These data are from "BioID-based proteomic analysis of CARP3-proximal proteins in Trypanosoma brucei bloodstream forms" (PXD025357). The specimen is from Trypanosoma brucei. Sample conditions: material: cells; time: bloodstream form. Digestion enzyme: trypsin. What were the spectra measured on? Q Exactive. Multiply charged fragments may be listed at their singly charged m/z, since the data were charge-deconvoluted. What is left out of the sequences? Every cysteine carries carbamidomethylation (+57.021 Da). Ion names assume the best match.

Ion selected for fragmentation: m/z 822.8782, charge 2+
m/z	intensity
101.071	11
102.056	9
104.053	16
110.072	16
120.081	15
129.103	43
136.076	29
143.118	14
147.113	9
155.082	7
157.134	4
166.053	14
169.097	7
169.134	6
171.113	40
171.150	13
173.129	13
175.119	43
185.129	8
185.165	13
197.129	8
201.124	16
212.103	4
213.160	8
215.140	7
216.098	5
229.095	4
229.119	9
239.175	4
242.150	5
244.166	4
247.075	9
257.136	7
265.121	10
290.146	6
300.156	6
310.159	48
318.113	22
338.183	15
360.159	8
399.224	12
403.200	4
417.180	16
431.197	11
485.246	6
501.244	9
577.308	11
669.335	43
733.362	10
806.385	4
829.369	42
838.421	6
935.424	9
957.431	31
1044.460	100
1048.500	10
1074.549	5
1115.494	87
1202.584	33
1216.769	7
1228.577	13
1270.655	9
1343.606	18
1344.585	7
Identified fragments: 1044.46: y8, 1115.49: y9, 669.34: y5, 175.12: y1, 829.37: y6, 171.11: b2, 957.43: y7, 136.08: immonium Y, 318.11: internal-AMD, 1343.61: y11, 104.05: immonium M, 201.12: internal-DL-CO, 417.18: b4, 338.18: y2, 143.12: a2, 1228.58: y10, 431.20: internal-AMDL, 101.07: immonium Q, 501.24: y3, 247.08: internal-MD, 229.12: internal-DL, 360.16: internal-MDL, 185.13: internal-LA, 169.10: internal-PA, 300.16: internal-DLA, 216.10: internal-SQ, 157.13: internal-LA-CO
Peptide candidates:
- VAMDLASQCPAYYR: confident, 99%
Calculated mass: 1643.7436 Da; Mass error: -1.1 ppm; Explained intensity: 61%; Backbone bonds with an ion: 11 of 13; Protein: Guanine deaminase (Tb05.26C7.180, Q57X48); Residues: 188-201; Precursor neutral mass: 1643.742 Da; Residues whose order the peaks leave open: V1-A2, P10-A11